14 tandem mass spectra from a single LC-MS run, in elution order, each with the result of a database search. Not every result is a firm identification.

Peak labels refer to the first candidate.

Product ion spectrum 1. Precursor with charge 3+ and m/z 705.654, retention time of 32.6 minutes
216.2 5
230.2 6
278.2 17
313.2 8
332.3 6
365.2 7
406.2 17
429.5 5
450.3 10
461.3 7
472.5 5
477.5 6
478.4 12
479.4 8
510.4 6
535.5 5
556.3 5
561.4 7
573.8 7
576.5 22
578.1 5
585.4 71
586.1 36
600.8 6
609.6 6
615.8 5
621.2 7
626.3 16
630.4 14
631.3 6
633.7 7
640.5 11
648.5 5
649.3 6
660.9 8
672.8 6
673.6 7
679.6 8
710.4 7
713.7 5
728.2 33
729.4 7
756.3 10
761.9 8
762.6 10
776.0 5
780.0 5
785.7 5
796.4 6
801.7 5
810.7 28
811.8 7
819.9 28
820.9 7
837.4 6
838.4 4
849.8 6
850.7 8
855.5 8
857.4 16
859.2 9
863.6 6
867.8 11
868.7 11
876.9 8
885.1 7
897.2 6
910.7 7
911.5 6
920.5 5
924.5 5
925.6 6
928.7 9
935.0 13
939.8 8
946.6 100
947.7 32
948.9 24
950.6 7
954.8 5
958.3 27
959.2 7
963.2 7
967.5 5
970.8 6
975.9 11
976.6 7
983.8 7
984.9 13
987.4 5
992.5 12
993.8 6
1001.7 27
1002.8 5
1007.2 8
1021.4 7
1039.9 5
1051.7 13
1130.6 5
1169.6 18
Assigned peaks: 946.6: y9, 585.4: b10 2+, 947.7: y9 13C, 819.9: y15 2+, 1001.7: y18 2+, 958.3: y17 2+, 576.5: b10-H2O 2+, 1169.6: b10, 406.2: y4, 857.4: b7, 984.9: b18 2+, 478.4: b4, 992.5: y18-H2O 2+, 762.6: y7 or y14-NH3 2+, 450.3: a4, 876.9: y16 2+, 230.2: y2-H2O, 535.5: y5, 648.5: y6
Sequence: ISYNPDEPSKPSNIESATK plus a calcium ion in place of two protons (+37.947 Da), site not determined, probability 90%

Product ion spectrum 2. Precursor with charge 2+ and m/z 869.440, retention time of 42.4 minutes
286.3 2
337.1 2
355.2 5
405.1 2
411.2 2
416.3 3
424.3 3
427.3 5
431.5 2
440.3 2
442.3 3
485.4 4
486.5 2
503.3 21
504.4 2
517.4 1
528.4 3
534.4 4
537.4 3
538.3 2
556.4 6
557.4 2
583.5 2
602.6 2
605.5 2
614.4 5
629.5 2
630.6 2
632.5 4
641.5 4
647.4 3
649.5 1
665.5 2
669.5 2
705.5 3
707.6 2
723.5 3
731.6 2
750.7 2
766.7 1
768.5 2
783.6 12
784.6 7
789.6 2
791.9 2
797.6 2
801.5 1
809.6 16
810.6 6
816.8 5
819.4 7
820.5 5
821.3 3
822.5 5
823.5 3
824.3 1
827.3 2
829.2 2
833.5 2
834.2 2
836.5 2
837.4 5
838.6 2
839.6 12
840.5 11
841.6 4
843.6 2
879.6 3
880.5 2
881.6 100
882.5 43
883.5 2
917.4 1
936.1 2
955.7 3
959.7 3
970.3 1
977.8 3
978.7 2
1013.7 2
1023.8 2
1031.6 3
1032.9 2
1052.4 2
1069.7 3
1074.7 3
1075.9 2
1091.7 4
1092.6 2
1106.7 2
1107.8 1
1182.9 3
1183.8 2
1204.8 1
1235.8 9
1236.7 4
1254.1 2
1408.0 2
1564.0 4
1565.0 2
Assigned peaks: 881.6: b7, 882.5: b7 13C, 503.3: y4, 839.6: y7-H2O, 1235.8: b10, 556.4: b4, 614.4: y5-H2O, 1564.0: b13, 632.5: y5, 641.5: a5, 485.4: y4-H2O, 1236.7: b10 13C, 1069.7: y9, 1182.9: y10, 528.4: a4, 955.7: y8-NH3, 416.3: y3, 1106.7: b9, 504.4: y4 13C, 669.5: b5, 731.6: y12 2+, 1183.8: y10 13C, 1565.0: b13 13C, 557.4: b4 13C, 486.5: y4-H2O 13C, 1107.8: b9 13C
Sequence: LYKELPDPQESIQR with a sodium ion in place of a proton (+21.982 Da) (unlocalised), probability 90%

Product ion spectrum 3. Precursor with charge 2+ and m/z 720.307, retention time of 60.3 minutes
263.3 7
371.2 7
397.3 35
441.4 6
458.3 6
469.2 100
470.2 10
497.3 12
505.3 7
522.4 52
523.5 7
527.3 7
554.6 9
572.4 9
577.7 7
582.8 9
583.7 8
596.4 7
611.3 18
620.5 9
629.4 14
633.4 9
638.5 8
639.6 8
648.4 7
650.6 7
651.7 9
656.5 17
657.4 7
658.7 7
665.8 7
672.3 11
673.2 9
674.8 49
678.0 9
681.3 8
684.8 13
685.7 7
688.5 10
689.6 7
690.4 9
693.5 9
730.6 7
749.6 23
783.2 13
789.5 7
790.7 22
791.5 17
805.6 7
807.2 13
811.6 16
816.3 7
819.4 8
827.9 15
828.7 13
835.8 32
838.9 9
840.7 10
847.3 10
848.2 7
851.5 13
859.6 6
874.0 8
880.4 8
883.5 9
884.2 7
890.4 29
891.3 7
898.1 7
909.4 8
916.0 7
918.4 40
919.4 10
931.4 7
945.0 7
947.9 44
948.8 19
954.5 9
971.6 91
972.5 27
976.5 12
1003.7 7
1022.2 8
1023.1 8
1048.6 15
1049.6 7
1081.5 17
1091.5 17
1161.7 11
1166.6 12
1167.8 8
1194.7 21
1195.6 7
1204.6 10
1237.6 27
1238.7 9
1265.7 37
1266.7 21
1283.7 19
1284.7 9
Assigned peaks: 469.2: b4, 971.6: y7, 522.4: y4, 918.4: b7, 1265.7: b10, 397.3: y6-H2O 2+, 972.5: y7 13C, 1237.6: a10, 1266.7: b10 13C, 1194.7: b9, 611.3: b5-H2O or y9 2+, 1091.5: y8-NH3, 1081.5: b8, 811.6: y6, 629.4: b5, 1166.6: a9, 470.2: b4 13C, 919.4: b7 13C, 1204.6: y9-NH3, 954.5: y7-NH3, 633.4: y5-H2O, 523.5: y4 13C, 789.5: b6, 1195.6: b9 13C, 441.4: a4
Sequence: AFLDC[Carbamidomethyl]C[Carbamidomethyl]EYIAR with a sodium ion in place of a proton (+21.982 Da) (unlocalised), probability 90%

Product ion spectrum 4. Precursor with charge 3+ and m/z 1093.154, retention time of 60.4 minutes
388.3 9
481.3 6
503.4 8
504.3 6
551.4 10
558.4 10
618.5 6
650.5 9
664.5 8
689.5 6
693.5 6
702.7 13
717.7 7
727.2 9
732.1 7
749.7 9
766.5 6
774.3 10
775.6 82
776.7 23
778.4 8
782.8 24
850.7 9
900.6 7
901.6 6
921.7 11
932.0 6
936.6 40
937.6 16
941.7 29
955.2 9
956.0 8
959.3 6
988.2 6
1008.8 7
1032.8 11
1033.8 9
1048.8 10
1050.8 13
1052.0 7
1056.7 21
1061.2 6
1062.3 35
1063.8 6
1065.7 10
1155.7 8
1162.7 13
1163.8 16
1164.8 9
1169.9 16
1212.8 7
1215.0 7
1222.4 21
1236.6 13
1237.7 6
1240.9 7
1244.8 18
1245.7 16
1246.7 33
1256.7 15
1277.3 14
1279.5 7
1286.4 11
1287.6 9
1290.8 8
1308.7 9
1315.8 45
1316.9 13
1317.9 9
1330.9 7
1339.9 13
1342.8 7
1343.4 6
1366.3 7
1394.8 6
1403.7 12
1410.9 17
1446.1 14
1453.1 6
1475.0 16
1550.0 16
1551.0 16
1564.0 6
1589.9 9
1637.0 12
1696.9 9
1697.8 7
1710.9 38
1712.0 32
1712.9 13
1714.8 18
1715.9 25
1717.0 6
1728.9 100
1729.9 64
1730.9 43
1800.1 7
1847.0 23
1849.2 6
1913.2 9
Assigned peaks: 1728.9: b14, 775.6: y13 2+, 1729.9: b14 13C, 1315.8: y11, 1710.9: b14-H2O, 1712.0: b14-H2O 13C, 1244.8: y10, 1245.7: y10 13C, 1551.0: y13 13C, 1550.0: y13, 1277.3: y21-H2O 2+, 1316.9: y11 13C, 921.7: y8, 1286.4: y21 2+, 749.7: y6, 388.3: y3, 650.5: y5, 727.2: y12 2+, 850.7: y7, 503.4: y4, 1342.8: y22 2+, 1212.8: y20-H2O 2+, 689.5: b6-H2O, 988.2: y17-H2O 2+, 1453.1: y12
Sequence: EYEATLEDC[Propionamide]C[Carbamidomethyl]AKEDPHAC[Carbamidomethyl]YATVFDKLK, probability 65%

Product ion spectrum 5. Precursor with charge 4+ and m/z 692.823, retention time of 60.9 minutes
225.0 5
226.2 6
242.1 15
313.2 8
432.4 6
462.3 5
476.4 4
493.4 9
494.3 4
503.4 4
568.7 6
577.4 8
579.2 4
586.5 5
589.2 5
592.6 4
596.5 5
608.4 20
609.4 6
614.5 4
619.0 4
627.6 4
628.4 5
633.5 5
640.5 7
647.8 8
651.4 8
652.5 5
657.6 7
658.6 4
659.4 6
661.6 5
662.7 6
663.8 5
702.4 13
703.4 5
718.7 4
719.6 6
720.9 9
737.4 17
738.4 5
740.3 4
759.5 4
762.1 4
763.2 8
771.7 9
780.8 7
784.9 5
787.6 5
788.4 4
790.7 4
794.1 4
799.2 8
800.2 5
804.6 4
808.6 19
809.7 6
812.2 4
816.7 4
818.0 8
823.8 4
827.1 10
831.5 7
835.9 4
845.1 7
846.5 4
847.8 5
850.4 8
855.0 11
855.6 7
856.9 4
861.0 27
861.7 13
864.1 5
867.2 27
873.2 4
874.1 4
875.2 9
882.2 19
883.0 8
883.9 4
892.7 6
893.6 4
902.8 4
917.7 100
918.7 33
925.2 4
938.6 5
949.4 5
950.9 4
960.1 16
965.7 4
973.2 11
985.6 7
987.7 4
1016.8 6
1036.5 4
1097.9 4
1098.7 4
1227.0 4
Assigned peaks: 867.2: b14 2+, 608.4: y5, 808.6: b20 3+, 737.4: y6, 960.1: b16 2+, 827.1: y14-H2O 2+, 771.7: y13 2+, 875.2: b22 3+, 493.4: y4, 850.4: y7, 609.4: y5 13C, 738.4: y6 13C, 494.3: y4 13C, 1036.5: y9
Sequence: AVEEKIEWLESHQDADIEDFKAK with a calcium ion in place of two protons (+37.947 Da); the site is not settled, probability 90%

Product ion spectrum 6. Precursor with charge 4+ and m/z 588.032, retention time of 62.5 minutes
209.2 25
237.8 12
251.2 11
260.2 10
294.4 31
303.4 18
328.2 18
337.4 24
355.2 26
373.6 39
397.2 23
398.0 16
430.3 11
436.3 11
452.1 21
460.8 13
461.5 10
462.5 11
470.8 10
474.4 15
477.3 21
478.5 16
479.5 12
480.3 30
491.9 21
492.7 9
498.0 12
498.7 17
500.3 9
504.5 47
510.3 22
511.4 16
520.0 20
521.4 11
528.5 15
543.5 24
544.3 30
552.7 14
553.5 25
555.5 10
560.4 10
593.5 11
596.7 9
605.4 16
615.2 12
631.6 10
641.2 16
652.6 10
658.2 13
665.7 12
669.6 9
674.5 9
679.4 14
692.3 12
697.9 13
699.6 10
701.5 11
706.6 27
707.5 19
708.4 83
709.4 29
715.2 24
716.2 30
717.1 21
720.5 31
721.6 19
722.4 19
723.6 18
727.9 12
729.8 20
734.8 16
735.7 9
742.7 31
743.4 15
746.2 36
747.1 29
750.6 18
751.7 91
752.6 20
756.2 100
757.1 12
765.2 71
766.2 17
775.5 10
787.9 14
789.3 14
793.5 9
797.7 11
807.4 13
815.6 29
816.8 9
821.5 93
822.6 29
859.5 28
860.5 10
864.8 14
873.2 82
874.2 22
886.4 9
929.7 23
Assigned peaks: 708.4: y19 3+, 873.2: b17 2+, 373.6: b7 2+, 746.2: b7 or y14 2+, 720.5: y6, 815.6: b16 2+, 859.5: b8, 355.2: y3, 929.7: b18 2+, 721.6: y6 13C, 605.4: y5, 807.4: y7, 860.5: b8 13C
Sequence: AVGHLDDLPGTLSDLSDLHAHK plus a calcium ion in place of two protons (+37.947 Da), site not determined, probability 90%

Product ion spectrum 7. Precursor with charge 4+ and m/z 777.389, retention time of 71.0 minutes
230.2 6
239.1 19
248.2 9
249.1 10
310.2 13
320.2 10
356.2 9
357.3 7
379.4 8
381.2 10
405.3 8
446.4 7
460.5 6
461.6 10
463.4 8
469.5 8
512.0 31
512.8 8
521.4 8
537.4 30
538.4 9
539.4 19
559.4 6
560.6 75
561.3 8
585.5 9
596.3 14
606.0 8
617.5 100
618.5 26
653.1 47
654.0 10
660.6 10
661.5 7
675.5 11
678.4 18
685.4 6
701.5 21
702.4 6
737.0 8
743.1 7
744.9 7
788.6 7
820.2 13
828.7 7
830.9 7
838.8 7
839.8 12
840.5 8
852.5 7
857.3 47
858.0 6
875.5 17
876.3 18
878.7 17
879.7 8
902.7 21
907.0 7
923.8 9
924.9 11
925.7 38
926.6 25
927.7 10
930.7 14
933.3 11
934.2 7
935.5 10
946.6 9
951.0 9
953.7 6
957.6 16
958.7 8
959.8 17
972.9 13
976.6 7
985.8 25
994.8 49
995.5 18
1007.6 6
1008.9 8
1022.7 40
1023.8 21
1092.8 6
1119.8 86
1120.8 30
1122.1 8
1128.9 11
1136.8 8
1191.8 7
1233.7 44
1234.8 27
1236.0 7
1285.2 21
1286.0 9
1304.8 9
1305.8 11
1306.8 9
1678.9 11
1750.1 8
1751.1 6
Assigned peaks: -
Sequence: not identified

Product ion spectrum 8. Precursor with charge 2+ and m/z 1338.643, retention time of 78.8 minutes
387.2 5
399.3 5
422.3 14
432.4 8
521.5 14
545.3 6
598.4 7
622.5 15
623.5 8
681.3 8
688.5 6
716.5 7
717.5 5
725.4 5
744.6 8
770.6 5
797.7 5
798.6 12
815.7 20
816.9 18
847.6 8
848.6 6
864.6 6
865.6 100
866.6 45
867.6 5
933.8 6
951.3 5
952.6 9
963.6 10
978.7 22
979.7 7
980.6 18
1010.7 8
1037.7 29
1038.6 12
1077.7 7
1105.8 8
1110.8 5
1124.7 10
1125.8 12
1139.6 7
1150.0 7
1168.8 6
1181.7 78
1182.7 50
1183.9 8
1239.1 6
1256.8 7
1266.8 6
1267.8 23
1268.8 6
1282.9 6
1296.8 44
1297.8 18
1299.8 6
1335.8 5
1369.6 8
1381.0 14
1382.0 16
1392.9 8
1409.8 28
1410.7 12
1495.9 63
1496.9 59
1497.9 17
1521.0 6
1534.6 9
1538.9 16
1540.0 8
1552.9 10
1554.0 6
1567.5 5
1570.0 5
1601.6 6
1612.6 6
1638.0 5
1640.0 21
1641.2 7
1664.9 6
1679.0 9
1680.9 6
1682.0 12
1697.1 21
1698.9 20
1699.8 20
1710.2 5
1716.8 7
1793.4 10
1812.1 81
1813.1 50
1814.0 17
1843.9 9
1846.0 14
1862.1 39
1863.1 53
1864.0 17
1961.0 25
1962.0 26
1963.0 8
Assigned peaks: 865.6: y7, 1812.1: b16, 1181.7: y11, 1495.9: b12, 1496.9: b12 13C, 1863.1: y16 13C, 1813.1: b16 13C, 1182.7: y11 13C, 866.6: y7 13C, 1296.8: y12, 1862.1: y16, 1037.7: y9, 1409.8: y13, 1962.0: y17 13C, 1961.0: y17, 1267.8: b10, 978.7: b8, 1640.0: b14, 815.7: b7, 1699.8: y15 13C, 1698.9: y15, 980.6: y8, 1297.8: y12 13C, 1538.9: y14, 622.5: y5, 422.3: y3, 521.5: y4, 798.6: b7-NH3, 1682.0: y15-NH3, 1038.6: y9 13C, 1410.7: y13 13C, 1552.9: b13, 1124.7: y10, 963.6: y8-NH3, 1679.0: b15-H2O, 1843.9: y16-H2O, 1540.0: y14 13C, 1392.9: y13-NH3, 623.5: y5 13C, 847.6: y7-H2O, 979.7: b8 13C, 716.5: b6, 1641.2: b14 13C, 1680.9: y15-H2O, 1239.1: y21 2+, 1268.8: b10 13C, 1554.0: b13 13C, 688.5: a6, 1110.8: a9, 797.7: b7-H2O
Sequence: AKQQFLVYC[Carbamidomethyl]EIDGSGN[Deamidated]GWTVFQK, probability 98%
PTMs: carbamidomethylation on C9 and deamidation on N16
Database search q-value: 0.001

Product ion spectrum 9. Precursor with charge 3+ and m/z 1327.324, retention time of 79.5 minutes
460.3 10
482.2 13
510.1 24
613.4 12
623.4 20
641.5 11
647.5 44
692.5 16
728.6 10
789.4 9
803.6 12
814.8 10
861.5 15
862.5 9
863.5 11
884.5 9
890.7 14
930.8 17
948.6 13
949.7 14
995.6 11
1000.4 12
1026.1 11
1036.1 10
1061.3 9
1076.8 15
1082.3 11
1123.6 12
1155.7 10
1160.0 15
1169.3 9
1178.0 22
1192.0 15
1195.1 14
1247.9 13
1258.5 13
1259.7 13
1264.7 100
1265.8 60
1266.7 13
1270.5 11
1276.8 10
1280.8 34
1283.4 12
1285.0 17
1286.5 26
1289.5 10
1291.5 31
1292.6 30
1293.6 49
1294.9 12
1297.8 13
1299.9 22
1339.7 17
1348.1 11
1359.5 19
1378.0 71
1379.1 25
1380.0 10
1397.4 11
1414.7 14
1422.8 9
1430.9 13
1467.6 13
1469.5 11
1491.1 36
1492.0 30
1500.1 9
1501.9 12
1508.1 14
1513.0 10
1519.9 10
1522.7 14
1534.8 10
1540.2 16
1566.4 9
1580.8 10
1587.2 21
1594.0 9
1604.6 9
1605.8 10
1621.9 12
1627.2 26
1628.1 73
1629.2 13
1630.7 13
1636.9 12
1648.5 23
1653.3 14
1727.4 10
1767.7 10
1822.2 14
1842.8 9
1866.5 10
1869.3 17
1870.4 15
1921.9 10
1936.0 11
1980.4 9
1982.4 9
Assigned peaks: -
Sequence: unidentified

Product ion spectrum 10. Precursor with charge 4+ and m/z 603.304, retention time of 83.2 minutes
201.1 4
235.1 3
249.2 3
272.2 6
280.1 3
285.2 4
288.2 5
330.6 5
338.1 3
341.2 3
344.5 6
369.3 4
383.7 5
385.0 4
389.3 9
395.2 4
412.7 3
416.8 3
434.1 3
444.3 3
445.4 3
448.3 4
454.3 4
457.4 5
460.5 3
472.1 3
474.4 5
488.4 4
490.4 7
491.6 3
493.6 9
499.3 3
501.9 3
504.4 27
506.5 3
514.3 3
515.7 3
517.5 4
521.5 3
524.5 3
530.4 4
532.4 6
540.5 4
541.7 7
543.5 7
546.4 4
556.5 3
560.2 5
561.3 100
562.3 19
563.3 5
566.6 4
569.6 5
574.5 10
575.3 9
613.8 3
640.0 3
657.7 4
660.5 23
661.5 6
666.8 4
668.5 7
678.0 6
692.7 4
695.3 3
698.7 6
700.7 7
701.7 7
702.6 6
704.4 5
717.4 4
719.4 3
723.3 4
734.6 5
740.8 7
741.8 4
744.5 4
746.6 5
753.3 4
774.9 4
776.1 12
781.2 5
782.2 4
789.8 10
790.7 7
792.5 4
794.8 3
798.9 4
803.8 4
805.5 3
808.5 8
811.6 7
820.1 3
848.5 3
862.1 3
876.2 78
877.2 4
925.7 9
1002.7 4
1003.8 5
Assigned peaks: -
Sequence: no peptide assigned

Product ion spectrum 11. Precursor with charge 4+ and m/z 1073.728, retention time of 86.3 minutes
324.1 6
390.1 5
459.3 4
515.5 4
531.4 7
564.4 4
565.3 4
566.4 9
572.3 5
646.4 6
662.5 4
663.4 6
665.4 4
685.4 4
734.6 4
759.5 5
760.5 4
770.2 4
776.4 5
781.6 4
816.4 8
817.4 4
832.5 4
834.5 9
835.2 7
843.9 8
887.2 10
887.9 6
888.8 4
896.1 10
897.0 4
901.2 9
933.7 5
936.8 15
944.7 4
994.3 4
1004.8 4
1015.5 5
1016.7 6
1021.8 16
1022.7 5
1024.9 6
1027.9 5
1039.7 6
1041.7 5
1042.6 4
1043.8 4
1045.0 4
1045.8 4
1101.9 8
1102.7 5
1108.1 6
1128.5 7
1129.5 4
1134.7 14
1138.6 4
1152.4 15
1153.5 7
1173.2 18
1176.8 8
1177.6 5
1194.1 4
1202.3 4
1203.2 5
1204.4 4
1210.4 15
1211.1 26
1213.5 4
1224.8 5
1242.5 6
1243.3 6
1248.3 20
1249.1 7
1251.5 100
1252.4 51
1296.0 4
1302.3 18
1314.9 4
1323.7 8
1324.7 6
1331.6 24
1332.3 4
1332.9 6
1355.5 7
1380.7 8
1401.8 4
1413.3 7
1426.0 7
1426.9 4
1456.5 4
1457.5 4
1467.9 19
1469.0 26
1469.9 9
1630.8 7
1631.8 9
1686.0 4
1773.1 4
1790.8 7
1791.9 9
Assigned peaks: 1251.5: y22 2+, 1331.6: y23 2+, 1467.9: b12, 1173.2: y30 3+, 1134.7: y29 3+, 896.1: b14 2+, 887.2: b14-H2O 2+, 1791.9: b14 13C, 1323.7: b10, 1176.8: b9, 1380.7: b11, 1413.3: y24 2+, 1790.8: b14, 1630.8: b13, 1324.7: b10 13C, 663.4: b5, 759.5: b6-NH3, 1224.8: y10, 1177.6: b9 13C, 933.7: y8, 776.4: b6, 832.5: y7, 1043.8: y9-H2O
Sequence: DNC[Carbamidomethyl]C[Carbamidomethyl]ILDERFGSYC[Carbamidomethyl]PTTC[Carbamidomethyl]GIADFLSN[Deamidated]YQTSVDKDLR, probability 65%; else DNC[Carbamidomethyl]C[Carbamidomethyl]ILDERFGSYC[Carbamidomethyl]PTTC[Carbamidomethyl]GIADFLSNYQ[Deamidated]TSVDKDLR, probability 10%; else DNC[Carbamidomethyl]C[Carbamidomethyl]ILDERFGSYC[Carbamidomethyl]PTTC[Carbamidomethyl]GIADFLSNYQTSVDKDLR via the M+1 peak, probability 5%

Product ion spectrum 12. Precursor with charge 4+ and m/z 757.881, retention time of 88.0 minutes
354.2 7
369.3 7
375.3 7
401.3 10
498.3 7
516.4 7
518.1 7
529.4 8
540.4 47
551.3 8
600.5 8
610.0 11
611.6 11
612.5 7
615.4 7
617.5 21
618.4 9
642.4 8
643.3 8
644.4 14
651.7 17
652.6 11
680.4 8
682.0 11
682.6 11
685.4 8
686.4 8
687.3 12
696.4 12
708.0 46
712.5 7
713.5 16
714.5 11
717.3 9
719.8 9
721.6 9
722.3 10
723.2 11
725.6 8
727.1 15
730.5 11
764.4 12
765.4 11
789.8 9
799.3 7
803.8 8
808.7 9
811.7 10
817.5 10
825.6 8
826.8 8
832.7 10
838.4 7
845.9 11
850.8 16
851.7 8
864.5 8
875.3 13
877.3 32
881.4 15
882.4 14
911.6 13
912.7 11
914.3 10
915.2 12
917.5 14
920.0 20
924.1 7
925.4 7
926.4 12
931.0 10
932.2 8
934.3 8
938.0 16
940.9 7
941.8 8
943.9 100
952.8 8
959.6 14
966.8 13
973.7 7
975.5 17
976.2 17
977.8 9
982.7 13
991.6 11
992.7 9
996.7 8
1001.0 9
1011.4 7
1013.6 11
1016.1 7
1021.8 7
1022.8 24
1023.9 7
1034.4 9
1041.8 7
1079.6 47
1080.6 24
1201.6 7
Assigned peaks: -
Sequence: no reliable match

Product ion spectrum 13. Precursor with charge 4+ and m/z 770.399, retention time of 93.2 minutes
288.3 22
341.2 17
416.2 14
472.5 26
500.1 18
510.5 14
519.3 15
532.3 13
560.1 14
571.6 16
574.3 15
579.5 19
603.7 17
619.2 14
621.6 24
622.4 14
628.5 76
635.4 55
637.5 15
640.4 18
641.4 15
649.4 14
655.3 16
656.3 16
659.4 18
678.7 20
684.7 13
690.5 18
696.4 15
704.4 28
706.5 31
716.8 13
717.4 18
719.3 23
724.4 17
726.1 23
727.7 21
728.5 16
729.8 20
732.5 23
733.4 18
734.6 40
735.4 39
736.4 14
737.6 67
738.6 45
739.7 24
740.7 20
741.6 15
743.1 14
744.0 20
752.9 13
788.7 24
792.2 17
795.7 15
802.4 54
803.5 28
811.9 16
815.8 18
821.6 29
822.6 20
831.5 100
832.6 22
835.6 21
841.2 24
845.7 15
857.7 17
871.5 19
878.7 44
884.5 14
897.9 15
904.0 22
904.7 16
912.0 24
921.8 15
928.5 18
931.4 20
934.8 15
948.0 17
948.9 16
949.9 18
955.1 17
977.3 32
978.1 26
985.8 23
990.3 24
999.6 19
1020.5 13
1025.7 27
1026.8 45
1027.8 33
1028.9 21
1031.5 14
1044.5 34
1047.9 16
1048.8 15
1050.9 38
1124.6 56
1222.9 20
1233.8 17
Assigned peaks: 831.5: b7, 1124.6: y20 2+ or b10, 635.4: y5, 1026.8: y18 2+, 878.7: y8, 734.6: y13 2+, 1050.9: b18 2+, 977.3: b17 2+, 706.5: y6, 821.6: y7, 472.5: y4, 732.5: b6, 832.6: b7 13C, 822.6: y7 13C, 1222.9: b22 2+, 928.5: b8
Sequence: VEKFDLVPVPPNLYGDFFTGDAYVILK with a sodium ion in place of a proton (+21.982 Da) (unlocalised), probability 90%

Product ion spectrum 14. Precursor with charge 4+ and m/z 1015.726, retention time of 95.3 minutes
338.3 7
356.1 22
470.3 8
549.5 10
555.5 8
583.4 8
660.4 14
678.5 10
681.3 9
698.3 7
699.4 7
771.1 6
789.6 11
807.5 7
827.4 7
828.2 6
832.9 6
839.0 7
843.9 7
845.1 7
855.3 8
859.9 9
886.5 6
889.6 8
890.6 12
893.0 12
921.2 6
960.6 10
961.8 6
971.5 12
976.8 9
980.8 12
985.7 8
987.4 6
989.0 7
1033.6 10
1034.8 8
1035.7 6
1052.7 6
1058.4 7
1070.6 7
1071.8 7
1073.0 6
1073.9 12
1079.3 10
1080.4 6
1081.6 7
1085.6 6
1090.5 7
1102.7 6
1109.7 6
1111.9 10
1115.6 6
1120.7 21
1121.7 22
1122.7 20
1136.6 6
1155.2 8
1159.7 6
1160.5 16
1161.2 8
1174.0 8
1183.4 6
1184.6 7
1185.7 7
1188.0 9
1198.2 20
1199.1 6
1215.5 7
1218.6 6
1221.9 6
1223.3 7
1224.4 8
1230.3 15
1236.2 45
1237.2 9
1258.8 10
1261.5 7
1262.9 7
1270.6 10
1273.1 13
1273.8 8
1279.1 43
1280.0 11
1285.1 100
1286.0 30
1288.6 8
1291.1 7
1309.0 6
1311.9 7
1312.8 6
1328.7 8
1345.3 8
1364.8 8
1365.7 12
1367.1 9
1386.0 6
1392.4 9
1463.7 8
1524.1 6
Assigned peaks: 1285.1: y34 3+, 356.1: b3, 1121.7: y30 3+, 1120.7: y10, 660.4: y6-H2O, 971.5: b9, 1365.7: b13-H2O, 1270.6: b12, 678.5: y6, 549.5: y5, 1033.6: y9, 681.3: b6-NH3, 976.8: b18-H2O 2+, 985.7: b18 2+, 583.4: b5, 470.3: b4, 698.3: b6, 827.4: b7, 807.5: y7, 338.3: b3-H2O, 1070.6: b10
Sequence: AHFNLDESGVLSLDRVESVFETLVEDSPEEESTLTK + a calcium ion in place of two protons (+37.947 Da) (site open), probability 90%

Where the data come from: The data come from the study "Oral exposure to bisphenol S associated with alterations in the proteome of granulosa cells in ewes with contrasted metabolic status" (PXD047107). Sample from Ovis aries. The sample: strain: Ile-de-France; material: granulosa cells from preovulatory follicles; fraction: gel band 1. Enzymatic digestion was performed using trypsin. Source instrument: LTQ Orbitrap Velos. Expect fragment mass errors of up to 0.5 m/z.